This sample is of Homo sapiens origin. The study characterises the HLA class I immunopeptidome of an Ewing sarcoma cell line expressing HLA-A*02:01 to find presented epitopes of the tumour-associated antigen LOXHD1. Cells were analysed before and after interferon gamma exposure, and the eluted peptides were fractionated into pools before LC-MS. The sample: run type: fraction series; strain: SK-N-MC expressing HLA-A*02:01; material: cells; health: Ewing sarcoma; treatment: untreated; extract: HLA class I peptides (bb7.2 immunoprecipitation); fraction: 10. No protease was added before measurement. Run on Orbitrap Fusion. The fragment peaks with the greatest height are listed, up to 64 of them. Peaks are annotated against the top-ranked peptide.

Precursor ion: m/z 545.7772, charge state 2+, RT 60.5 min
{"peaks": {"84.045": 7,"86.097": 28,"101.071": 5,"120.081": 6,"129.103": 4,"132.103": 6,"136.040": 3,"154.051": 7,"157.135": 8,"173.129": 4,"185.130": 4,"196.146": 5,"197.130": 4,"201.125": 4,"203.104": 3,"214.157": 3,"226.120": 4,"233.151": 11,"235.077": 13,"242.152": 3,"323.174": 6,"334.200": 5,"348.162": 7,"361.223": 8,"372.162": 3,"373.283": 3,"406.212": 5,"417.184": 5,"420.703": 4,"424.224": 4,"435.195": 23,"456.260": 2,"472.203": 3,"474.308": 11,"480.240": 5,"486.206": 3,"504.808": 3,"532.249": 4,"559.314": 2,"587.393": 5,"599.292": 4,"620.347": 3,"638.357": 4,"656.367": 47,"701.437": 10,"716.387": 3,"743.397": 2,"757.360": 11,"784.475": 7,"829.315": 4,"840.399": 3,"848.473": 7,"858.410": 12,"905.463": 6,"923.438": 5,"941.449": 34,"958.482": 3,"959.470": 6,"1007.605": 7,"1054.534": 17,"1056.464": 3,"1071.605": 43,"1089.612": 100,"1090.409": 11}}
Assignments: [(84.045, "immonium Q-NH3"), (86.097, "immonium L/I"), (101.071, "immonium Q"), (132.103, "y1"), (233.151, "y2"), (235.077, "b2"), (323.174, "int PPQ"), (334.200, "y3"), (348.162, "b3"), (417.184, "b4-H2O"), (424.224, "int PPQT"), (435.195, "b4"), (532.249, "b5"), (559.314, "y5"), (638.357, "y6-H2O"), (656.367, "y6"), (743.397, "y7"), (757.360, "b7"), (840.399, "b8-H2O"), (858.410, "b8"), (941.449, "b9-H2O")]
Best candidate: SM[Oxidation]LSPPQTTL, probability 0.99
Modified residues: oxidation on M2
Formula: C46H79N11O17S
Theoretical neutral mass: 1089.5376 Da
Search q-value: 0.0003
Measured neutral mass: 1089.540 Da
Residues the ladder does not order: S1-M2, P6-Q7
Looks chimeric with: QLM[Oxidation]NLIRSV (2+), giving b2 242.152, y3 361.223, y4 474.308, y5 587.393, y6 701.437, y7 848.473